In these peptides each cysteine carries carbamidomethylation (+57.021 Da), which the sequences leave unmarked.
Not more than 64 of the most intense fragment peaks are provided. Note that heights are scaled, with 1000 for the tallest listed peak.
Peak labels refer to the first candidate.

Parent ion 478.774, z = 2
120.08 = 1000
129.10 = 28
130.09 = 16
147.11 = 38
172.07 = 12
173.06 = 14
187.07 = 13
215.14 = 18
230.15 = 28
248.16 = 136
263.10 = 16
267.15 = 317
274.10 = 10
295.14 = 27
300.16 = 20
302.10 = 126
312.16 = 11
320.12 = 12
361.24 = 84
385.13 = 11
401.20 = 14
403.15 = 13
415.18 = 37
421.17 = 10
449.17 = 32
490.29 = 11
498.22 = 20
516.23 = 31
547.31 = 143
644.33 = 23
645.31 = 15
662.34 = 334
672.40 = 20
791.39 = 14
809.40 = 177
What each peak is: y1 (147.11), y2 (248.16), y3 (361.24), b2 (172.07), y1-H2O (129.10), y1-NH3 (130.09), y2-H2O (230.15), internal-PVD (312.16)
Interpretation: NGLPVDITK, 99%
Precursor neutral mass: 955.533 Da

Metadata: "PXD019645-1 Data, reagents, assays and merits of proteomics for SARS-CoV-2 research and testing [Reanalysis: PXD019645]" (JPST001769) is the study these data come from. Proteins were cut into peptides with trypsin. Data acquired on Orbitrap Fusion Lumos.